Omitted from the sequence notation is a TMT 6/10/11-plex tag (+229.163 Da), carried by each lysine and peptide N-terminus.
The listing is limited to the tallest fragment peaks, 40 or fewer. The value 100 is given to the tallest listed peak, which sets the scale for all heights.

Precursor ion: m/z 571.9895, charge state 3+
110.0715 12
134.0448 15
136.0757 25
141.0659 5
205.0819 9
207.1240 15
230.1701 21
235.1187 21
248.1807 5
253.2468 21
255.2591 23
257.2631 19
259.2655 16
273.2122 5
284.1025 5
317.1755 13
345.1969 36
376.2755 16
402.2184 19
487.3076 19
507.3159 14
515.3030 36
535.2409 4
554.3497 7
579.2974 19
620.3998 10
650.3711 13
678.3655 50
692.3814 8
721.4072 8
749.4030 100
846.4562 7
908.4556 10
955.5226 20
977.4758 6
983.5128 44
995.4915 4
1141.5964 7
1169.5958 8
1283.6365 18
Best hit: YGEITDSVIMK - 99%
Chemical formula: C71[13C]8H130N14[15N]2O23S
Monoisotopic mass: 1712.9425 Da
Precursor mass error: +2.5 ppm
Share of listed intensity explained: 18%
Residues the ladder does not order: Y1-E3, T5-D6
Annotated peaks:
Y immonium 136.08
intact tag 230.17
b3 579.30
y1 376.28
y2 507.32
y3 620.40
b6 908.46
b4 692.38
b7-H2O 977.48
b7 995.49

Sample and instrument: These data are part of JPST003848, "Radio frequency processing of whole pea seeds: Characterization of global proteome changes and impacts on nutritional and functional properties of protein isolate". Source organism: Lathyrus oleraceus subsp. oleraceus. Sample conditions: material: seed protein isolate. The digest was prepared with trypsin. Analysis was carried out on Q Exactive.